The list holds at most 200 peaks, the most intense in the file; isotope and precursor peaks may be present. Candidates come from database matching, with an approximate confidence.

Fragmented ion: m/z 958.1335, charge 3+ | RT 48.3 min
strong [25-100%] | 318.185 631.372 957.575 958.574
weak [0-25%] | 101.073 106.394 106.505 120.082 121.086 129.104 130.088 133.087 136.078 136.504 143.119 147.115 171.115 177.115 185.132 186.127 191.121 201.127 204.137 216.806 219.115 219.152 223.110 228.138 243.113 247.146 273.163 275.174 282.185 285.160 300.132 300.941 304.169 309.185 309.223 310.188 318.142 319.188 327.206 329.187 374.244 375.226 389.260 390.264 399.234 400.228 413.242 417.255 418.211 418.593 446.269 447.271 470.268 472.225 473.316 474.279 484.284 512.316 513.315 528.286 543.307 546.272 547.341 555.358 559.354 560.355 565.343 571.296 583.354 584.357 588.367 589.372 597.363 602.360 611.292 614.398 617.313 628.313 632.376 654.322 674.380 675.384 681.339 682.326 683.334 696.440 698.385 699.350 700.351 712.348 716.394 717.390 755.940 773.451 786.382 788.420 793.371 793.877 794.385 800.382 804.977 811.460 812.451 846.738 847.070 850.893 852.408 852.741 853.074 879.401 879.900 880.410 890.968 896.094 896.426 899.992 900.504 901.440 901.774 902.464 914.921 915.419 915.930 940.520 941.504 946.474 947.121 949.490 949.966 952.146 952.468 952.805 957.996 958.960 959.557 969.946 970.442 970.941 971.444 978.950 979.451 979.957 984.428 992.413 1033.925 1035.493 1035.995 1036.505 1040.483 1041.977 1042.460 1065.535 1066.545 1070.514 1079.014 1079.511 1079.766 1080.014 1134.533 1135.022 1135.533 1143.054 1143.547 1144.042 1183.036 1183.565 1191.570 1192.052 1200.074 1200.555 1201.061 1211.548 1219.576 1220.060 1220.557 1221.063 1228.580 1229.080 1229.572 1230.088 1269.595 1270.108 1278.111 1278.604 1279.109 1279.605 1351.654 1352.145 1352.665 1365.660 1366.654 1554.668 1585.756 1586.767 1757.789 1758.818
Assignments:
m/z 318.185: b3
m/z 120.082: F immonium
m/z 1079.014: y20++
m/z 1079.511: y20++ M+1
m/z 171.115: b2
m/z 275.174: y3
m/z 219.152: internal FV-CO
m/z 914.921: y17++
m/z 970.442: y18-NH3++
m/z 374.244: y4
m/z 389.260: a4
m/z 1220.060: y23-NH3++
m/z 1035.493: y19++
m/z 915.419: y17++ M+1
m/z 204.137: y2
m/z 879.401: y16++
m/z 1080.014: y20++ M+2
m/z 1200.555: b22++
m/z 1134.533: y21-NH3++
m/z 1035.995: y19++ M+1
m/z 1278.604: y24++ M+1
m/z 1278.111: y24++
m/z 1200.074: y22++
m/z 978.950: y18++
m/z 970.941: y18-NH3++ M+1
m/z 793.371: y14++
m/z 1220.557: y23-NH3++ M+1
m/z 143.119: a2
m/z 879.900: y16++ M+1
m/z 1065.535: y10
m/z 319.188: b3 M+1
m/z 979.451: y18++ M+1
m/z 1279.109: y24++ M+2
m/z 247.146: internal FV
m/z 902.464: y9
m/z 602.360: y6
m/z 417.255: b4
m/z 129.104: y1-H2O
m/z 683.334: y12++
m/z 1143.054: y21++
m/z 793.877: y14++ M+1
m/z 699.350: b7-NH3
m/z 1143.547: y21++ M+1
m/z 219.115: internal AF
m/z 147.115: y1
m/z 852.741: y24+++ M+1
m/z 1586.767: y14 M+1
m/z 1219.576: y23-H2O++
m/z 1585.756: y14
m/z 473.316: y5
m/z 952.468: parent-NH3+++
m/z 1365.660: y12
m/z 717.390: y7
m/z 971.444: y18-NH3++ M+2
m/z 1144.042: y21++ M+2
m/z 1269.595: y24-NH3++
m/z 571.296: b6-NH3
m/z 121.086: F immonium M+1
m/z 1352.145: y25++ M+1
m/z 474.279: b5
m/z 1757.789: y16
m/z 1351.654: y25++
m/z 1201.061: b22++ M+1
m/z 952.805: parent-NH3+++ M+1
m/z 101.073: Q immonium
m/z 390.264: a4 M+1
m/z 852.408: y24+++
m/z 969.946: y18-H2O++
m/z 1036.505: y19++ M+2
m/z 304.169: internal FVG
m/z 1066.545: y10 M+1
m/z 1366.654: y12 M+1
m/z 300.132: internal GNQ
m/z 418.211: internal FVGN
m/z 1279.605: y24++ M+3
m/z 794.385: y14++ M+2
m/z 979.957: y18++ M+2
m/z 788.420: y8
m/z 201.127: internal SL
m/z 1221.063: y23-NH3++ M+2
m/z 700.351: b7-NH3 M+1
m/z 880.410: y16++ M+2
m/z 228.138: internal VAG
m/z 243.113: internal NQ
m/z 130.088: y1-NH3
m/z 191.121: internal AF-CO
m/z 327.206: internal VVAG
m/z 850.893: y15++
m/z 186.127: y2-H2O
m/z 853.074: y24+++ M+2
m/z 136.078: Y immonium
m/z 329.187: internal QSL
m/z 786.382: b8-NH3
Assignment: VAFVGNQSLQAGDGYHYYNADEVVAGK
Confidence: 99%
Modifications: none; Calculated monoisotopic mass: 2871.3464 Da; Precursor error: +11.2 ppm; Backbone bonds with an ion: 23 of 26; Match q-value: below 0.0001; From protein: Xylose isomerase (xylA, A0AB35FZT3); Residues: 10-36; Measured neutral mass: 2871.379 Da

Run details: Experimental condition: material: bacterial cells; medium: meat simulation medium; time: exponential growth phase. Protease: trypsin. Spectra were recorded on Q Exactive HF-X using HCD fragmentation.